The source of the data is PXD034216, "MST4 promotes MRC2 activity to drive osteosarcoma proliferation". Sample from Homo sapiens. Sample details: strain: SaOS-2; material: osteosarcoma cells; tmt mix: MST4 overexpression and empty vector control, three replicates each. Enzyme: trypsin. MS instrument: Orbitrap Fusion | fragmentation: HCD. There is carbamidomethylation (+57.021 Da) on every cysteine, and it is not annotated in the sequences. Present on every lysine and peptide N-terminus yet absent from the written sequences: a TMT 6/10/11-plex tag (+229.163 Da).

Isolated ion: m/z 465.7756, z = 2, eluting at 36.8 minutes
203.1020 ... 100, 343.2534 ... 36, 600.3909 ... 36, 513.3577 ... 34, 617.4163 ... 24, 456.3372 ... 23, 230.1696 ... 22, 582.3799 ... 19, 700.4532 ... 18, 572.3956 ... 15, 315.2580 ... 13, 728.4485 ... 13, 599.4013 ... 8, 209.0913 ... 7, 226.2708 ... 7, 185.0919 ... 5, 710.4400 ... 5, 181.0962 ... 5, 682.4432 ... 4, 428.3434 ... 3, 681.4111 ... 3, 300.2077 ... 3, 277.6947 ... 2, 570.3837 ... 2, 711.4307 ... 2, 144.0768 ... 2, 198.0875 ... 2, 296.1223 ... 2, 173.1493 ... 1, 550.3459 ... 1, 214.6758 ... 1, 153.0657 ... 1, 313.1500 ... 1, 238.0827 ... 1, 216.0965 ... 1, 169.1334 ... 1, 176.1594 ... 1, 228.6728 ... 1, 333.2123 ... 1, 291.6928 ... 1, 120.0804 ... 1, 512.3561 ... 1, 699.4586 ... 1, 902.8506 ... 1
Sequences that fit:
#1 LLGSQPS (prob. 0.99)
Mods: only the fixed ones
Elemental formula: C38[13C]4H72N9[15N]O13
Backbone bonds with an ion: 5 of 6
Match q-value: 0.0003
Neutral mass: 929.537 Da
Peak assignments: 185.0919 is y2-H2O, 198.0875 is int(SQ-H2O), 203.1020 is y2, 216.0965 is int(SQ), 230.1696 is whole tag, 313.1500 is y3-H2O, 315.2580 is a1, 343.2534 is b1, 428.3434 is a2, 456.3372 is b2, 513.3577 is b3, 572.3956 is a4, 582.3799 is b4-H2O, 600.3909 is b4, 700.4532 is a5, 710.4400 is b5-H2O, 728.4485 is b5